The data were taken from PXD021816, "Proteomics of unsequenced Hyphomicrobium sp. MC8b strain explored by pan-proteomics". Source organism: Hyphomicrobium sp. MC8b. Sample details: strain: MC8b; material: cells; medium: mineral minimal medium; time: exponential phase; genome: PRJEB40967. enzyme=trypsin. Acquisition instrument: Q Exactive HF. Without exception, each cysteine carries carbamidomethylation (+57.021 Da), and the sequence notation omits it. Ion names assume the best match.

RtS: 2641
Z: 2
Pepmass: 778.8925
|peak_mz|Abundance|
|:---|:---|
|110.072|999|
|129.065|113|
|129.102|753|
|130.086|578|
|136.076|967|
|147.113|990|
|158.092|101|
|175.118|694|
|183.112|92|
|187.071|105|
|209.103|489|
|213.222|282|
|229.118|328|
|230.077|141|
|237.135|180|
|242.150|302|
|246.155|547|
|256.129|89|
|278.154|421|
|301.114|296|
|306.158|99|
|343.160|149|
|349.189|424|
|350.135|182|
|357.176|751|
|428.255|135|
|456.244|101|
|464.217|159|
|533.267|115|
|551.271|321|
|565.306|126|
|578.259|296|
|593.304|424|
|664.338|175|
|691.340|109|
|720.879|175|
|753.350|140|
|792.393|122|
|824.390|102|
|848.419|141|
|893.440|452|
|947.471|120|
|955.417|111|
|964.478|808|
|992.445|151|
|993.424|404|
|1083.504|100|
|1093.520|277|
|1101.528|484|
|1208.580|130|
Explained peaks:
- y1, 147.113
- y2, 278.154
- y3, 349.189
- y4, 464.217
- y5, 578.259
- y6, 691.340
- y7, 792.393
- y8, 893.440
- y9, 964.478
- y10, 1101.528
- y10^2, 551.271
- b2, 129.065
- b3, 242.150
- b4, 357.176
- b5, 456.244
- b6, 593.304
- b7, 664.338
- b12, 1208.580
- y1-H2O, 129.102
- y1-NH3, 130.086
- b9-H2O, 848.419
- a6, 565.306
- int(DA), 187.071
- int(HA), 209.103
- int(LD), 229.118
- int(ND), 230.077
- int(VH), 237.135
- int(NDA), 301.114
- int(IND), 343.160
- immonium H, 110.072
ID: GALDVHATTINDAMK 99%
Elemental formula: C65H109N19O23S
Calculated mass: 1555.7664 Da
Precursor mass error: +2.6 ppm
Bonds covered: 13 of 14
Protein: Allosteric NADP-dependent malic enzyme (SAMN04488557_3471, A0A1I7NTR5)
Position in protein: 347-361
Measured neutral mass: 1555.770 Da
Stretches of unproven order: G1-A2